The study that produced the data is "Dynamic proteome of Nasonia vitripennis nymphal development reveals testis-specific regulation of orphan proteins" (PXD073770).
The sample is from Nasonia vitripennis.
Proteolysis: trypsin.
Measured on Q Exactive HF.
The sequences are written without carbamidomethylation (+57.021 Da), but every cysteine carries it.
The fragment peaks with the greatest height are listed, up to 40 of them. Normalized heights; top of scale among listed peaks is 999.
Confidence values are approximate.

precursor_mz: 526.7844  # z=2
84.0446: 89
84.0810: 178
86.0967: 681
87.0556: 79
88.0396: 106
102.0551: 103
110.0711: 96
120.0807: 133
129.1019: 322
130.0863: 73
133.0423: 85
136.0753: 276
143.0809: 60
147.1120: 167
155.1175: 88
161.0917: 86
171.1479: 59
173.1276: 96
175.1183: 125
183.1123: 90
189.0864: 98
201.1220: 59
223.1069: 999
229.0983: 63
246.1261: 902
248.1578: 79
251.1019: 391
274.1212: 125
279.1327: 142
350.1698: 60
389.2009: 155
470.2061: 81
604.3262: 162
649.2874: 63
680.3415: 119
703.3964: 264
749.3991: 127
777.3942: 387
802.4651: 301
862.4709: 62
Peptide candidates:
* SYVVNLETK | 0.99
Chemical formula: C47H77N11O16; Calculated monoisotopic mass: 1051.5550 Da; Precursor error: -0.7 ppm; Share of listed intensity explained: 55%; Backbone bonds with an ion: 5 of 8; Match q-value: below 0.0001; From protein: Acylamino-acid-releasing enzyme (100677815, A0A7M7Q4P9); Position in protein: 376-384; Taxon: Nasonia vitripennis; Neutral mass: 1051.554 Da; Order not fixed by the main ion series: S1-Y2, N5-E7
Fragment annotation: 84.0446 immonium E-H2O | 84.0810 immonium K-NH3 | 86.0967 immonium L/I | 87.0556 immonium N | 102.0551 immonium E | 129.1019 y1-H2O | 130.0863 y1-NH3 | 136.0753 immonium Y | 147.1120 y1 | 223.1069 a2 | 248.1578 y2 | 251.1019 b2 | 350.1698 b3 | 604.3262 y5 | 703.3964 y6 | 802.4651 y7